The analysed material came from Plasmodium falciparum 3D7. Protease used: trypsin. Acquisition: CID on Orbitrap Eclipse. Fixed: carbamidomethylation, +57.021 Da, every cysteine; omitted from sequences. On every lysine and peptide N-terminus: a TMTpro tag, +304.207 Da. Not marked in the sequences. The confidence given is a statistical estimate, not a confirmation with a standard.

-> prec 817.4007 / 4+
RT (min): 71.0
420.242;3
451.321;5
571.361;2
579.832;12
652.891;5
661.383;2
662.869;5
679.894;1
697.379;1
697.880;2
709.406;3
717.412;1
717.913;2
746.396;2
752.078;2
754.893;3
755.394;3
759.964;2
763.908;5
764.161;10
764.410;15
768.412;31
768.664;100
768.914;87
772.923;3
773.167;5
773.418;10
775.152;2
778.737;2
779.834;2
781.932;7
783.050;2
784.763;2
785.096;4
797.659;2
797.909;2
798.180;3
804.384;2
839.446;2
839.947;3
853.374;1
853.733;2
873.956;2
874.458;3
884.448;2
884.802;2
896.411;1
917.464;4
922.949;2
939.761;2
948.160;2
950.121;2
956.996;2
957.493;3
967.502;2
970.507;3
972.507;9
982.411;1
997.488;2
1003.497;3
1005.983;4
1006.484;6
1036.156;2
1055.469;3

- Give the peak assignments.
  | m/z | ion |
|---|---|
| 579.832 | b8(2+) |
| 773.418 | y7-NH3(2+) |
| 781.932 | y7(2+) |
| 1006.484 | y11-H3PO4(2+) isotope |
| 451.321 | y1 |
| 652.891 | y5(2+) |
| 662.869 | b10-H3PO4(2+) |
| 1005.983 | y11-H3PO4(2+) |
| 420.242 | b1 |
| 874.458 | y9-H3PO4(2+) isotope |
| 839.947 | y8(2+) isotope |
| 772.923 | y7-H2O(2+) |
| 709.406 | y3 |
| 922.949 | y9(2+) |
| 873.956 | y9-H3PO4(2+) |
| 717.913 | y6(2+) isotope |
| 839.446 | y8(2+) |
| 661.383 | b4 |
| 571.361 | y4(2+) |
| 896.411 | b17(3+) |
| 717.412 | y6(2+) |

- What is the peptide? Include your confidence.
  DGAIINNRPS(ph)S(ph)DEEYKEEK [99%]

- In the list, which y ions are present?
  y1, y3, y4, y5, y6, y7, y8 and y9.